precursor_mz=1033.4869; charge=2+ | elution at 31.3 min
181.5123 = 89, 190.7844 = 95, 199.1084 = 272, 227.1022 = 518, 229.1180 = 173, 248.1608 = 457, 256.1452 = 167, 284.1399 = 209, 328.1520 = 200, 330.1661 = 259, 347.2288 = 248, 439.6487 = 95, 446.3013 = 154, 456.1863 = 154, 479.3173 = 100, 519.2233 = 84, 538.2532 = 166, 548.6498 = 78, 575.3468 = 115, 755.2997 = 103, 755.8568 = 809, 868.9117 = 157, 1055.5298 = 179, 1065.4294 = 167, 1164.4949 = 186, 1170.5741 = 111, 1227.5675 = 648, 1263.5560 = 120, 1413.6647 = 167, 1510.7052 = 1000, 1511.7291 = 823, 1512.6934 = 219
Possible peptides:
1. LDTPEPWGDSETYEVVTK 99%
Formula: C92H136N20O34
Theoretical neutral mass: 2064.9528 Da
Mass error: +3.1 ppm
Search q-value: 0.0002
Precursor neutral mass: 2064.959 Da
Labelled peaks: y2 at 248.16 | y3 at 347.23 | y4 at 446.30 | y5 at 575.35 | y9 at 1055.53 | y10 at 1170.57 | y11 at 1227.57 | y12 at 1413.66 | y13 at 1510.71 | y13^2 at 755.86 | y15^2 at 868.91 | b2 at 229.12 | b3 at 330.17 | b5-H2O at 538.25 | internal TP at 199.11 | internal PE at 227.10 | internal PW-CO at 256.15 | internal PW at 284.14 | internal TPE at 328.15 | internal PWGD at 456.19

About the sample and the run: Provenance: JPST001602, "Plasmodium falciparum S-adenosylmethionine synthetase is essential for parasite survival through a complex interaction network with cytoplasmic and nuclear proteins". Experimental condition: organism: Plasmodium falciparum; strain: NF54; extract: streptavidin pull-down of biotinylated proteins; method: nanoLC-MS/MS Orbitrap Exploris 480 DDA positive mode. Protease used: trypsin. The experiment used HCD for fragmentation.